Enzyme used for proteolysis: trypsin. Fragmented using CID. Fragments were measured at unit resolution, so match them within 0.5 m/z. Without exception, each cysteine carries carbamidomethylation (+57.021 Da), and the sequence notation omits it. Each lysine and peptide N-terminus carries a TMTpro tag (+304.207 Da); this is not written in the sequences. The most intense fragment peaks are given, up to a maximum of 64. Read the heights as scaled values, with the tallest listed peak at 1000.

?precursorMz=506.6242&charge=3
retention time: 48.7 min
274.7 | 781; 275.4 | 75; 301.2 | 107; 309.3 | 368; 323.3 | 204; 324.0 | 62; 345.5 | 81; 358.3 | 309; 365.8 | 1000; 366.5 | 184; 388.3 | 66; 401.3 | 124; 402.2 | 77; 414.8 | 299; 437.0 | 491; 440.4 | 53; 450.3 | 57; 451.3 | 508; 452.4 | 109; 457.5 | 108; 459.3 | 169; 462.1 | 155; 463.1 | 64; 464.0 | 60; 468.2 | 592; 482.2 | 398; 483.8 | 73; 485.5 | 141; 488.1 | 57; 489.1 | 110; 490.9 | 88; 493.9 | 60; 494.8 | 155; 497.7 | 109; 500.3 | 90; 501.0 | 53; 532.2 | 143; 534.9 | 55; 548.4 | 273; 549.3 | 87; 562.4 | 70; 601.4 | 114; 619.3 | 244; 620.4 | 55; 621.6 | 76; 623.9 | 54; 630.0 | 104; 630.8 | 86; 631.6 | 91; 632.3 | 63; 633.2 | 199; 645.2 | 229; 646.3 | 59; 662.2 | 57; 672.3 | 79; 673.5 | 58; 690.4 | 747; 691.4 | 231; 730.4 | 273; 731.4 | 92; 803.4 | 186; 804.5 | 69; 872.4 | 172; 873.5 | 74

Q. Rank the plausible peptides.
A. LNSALS[+79.9663]PK
Confidence in the match: high

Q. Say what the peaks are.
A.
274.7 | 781 y2^2+; 275.4 | 75 none; 301.2 | 107 none; 309.3 | 368 y3-98^2+; 323.3 | 204 none; 324.0 | 62 none; 345.5 | 81 none; 358.3 | 309 y3^2+; 365.8 | 1000 y4-98^2+; 366.5 | 184 none; 388.3 | 66 none; 401.3 | 124 y5-98^2+; 402.2 | 77 none; 414.8 | 299 y4^2+; 437.0 | 491 b6-98^2+; 440.4 | 53 none; 450.3 | 57 y5^2+; 451.3 | 508 y1; 452.4 | 109 y1 13C; 457.5 | 108 none; 459.3 | 169 none; 462.1 | 155 none; 463.1 | 64 none; 464.0 | 60 none; 468.2 | 592 none; 482.2 | 398 none; 483.8 | 73 none; 485.5 | 141 none; 488.1 | 57 none; 489.1 | 110 none; 490.9 | 88 none; 493.9 | 60 y6^2+; 494.8 | 155 none; 497.7 | 109 none; 500.3 | 90 none; 501.0 | 53 none; 532.2 | 143 b2; 534.9 | 55 none; 548.4 | 273 y2; 549.3 | 87 y2 13C; 562.4 | 70 none; 601.4 | 114 b3-18; 619.3 | 244 b3; 620.4 | 55 b3 13C; 621.6 | 76 none; 623.9 | 54 none; 630.0 | 104 none; 630.8 | 86 none; 631.6 | 91 none; 632.3 | 63 none; 633.2 | 199 none; 645.2 | 229 none; 646.3 | 59 none; 662.2 | 57 none; 672.3 | 79 none; 673.5 | 58 none; 690.4 | 747 b4; 691.4 | 231 b4 13C; 730.4 | 273 y4-98; 731.4 | 92 y4-98 13C; 803.4 | 186 b5; 804.5 | 69 b5 13C; 872.4 | 172 none; 873.5 | 74 none

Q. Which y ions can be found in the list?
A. y1, y2, y3, y4, y5 and y6.